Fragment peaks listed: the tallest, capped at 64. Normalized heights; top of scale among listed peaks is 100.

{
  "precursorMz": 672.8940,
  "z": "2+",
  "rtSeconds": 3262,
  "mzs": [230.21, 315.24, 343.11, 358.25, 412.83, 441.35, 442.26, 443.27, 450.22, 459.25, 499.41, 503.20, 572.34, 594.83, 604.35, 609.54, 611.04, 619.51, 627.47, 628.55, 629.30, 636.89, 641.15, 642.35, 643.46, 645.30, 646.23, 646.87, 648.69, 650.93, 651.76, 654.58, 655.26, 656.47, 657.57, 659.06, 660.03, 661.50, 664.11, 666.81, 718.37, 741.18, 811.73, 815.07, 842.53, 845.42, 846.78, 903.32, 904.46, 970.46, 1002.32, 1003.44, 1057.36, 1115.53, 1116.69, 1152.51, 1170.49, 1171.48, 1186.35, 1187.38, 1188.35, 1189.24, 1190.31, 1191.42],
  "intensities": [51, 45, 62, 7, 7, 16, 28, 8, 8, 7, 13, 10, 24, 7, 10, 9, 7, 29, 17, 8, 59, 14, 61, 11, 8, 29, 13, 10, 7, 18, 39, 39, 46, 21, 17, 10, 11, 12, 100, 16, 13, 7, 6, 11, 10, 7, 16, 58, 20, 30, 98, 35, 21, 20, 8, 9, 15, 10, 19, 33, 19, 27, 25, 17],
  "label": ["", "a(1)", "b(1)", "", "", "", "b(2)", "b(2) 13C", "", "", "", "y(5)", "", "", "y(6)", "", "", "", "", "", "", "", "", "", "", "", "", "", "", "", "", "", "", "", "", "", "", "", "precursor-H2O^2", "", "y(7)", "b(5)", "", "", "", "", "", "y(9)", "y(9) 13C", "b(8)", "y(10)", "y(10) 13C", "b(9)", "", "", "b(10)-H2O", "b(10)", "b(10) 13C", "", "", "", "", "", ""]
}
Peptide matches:
  (tmt)-IVGQNTGASLR | 0.99
Chemical formula: C54[13C]4H102N17[15N]O18
Monoisotopic mass: 1343.7724 Da
Mass error: +0.8 ppm
Matched intensity: 40%
Backbone bonds with an ion: 8 of 10
Protein: Threonine synthase-like 1 (Thnsl1, Q8BH55)
Residues: 173-183

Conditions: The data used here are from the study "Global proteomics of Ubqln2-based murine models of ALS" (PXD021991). Species in the dataset: Homo sapiens and Mus musculus. Sample details: material: hippocampus; tmt channels: Ubqln2 knockout and wild type littermates mixed; method: TMT10-plex SPS-MS3, Orbitrap Fusion; fraction: 8. The protease here was trypsin. Fragment ions were generated by CID. The fragment scans are low resolution (about ±0.5 m/z).